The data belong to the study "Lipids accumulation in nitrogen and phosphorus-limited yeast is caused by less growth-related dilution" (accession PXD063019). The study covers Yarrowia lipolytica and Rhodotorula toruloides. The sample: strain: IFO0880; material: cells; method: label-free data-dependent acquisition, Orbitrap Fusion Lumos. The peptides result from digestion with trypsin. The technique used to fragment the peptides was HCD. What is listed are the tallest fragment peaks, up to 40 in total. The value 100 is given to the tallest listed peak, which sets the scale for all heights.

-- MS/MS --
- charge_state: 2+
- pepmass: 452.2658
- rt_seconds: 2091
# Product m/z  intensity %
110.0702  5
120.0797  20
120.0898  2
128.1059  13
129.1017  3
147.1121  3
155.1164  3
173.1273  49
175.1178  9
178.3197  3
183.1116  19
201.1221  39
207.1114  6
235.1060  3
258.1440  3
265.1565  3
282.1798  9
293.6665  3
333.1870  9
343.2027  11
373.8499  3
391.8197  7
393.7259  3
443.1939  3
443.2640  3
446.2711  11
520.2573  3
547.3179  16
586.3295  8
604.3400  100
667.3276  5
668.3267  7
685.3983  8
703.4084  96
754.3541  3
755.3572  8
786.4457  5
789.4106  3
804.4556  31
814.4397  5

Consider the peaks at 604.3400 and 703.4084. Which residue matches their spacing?
With a residue mass of 99.0684, valine (V) matches the gap of 99.0684.

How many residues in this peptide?
9 residues long.

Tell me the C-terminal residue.
R, arginine.

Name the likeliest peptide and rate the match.
VTVGTLSAR (0.99)

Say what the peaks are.
173.1273 a2 | 175.1178 y1 | 183.1116 b2-H2O | 201.1221 b2 | 258.1440 internal TVG | 265.1565 y5-H2O²⁺ | 282.1798 b3-H2O | 293.6665 y6-H2O²⁺ | 333.1870 y3 | 343.2027 y7-H2O²⁺ | 393.7259 y8-H2O²⁺ | 443.2640 precursor-H2O²⁺ | 446.2711 y4 | 547.3179 y5 | 586.3295 y6-H2O | 604.3400 y6 | 685.3983 y7-H2O | 703.4084 y7 | 786.4457 y8-H2O | 804.4556 y8

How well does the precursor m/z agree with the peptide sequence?
From the calculated m/z, 452.2665, an error of -1.6 ppm follows.

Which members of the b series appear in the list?
b2.

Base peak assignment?
m/z 604.3400 is y6: the last 6 residues (GTLSAR), charge 1+.

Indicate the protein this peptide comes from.
NADH:ubiquinone reductase (non-electrogenic) (RHTO0S_03e08020g, A0A061AL67, Rhodotorula toruloides), residues 188 to 196; number of other genes with the same peptide: 2.